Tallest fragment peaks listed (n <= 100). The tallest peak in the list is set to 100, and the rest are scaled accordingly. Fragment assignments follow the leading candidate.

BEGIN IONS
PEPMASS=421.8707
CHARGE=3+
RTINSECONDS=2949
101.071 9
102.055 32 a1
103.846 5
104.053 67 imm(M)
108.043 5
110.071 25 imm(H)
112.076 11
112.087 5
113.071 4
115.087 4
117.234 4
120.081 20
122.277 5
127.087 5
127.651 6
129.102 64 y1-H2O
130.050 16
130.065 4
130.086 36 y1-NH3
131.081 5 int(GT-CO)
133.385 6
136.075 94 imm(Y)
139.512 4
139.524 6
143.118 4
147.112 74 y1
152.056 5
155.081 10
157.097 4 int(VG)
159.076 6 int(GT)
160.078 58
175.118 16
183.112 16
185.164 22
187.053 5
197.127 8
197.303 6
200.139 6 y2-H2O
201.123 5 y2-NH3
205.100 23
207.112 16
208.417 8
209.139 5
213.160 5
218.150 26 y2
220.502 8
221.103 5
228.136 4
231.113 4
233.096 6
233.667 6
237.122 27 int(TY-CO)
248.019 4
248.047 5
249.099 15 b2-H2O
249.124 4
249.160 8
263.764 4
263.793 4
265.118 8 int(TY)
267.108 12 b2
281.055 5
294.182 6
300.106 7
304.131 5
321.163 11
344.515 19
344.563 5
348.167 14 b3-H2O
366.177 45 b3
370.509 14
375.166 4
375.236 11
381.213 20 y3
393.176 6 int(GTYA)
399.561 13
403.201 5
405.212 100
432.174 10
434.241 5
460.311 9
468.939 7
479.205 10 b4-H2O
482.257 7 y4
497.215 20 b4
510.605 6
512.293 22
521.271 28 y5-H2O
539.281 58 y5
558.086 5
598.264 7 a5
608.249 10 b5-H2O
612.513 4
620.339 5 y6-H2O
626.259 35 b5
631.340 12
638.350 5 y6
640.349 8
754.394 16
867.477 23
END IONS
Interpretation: EHVMEVGTYAK (confidence 0.90)
Modifications: none; Molecular formula: C55H86N14O18S; Calculated mass: 1262.5965 Da; Mass error: -4.9 ppm; Explained intensity: 52%; Cleavages seen: 9 of 10; Termini: one end was not made by the enzyme

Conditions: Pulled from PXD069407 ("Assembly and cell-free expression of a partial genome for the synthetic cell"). Sample conditions: material: cell-free expression reaction (PURE system); time: 16 h at 37 °C; extract: tryptic digest. The proteins were cleaved with trypsin. Mass spectrometer used: Q Exactive.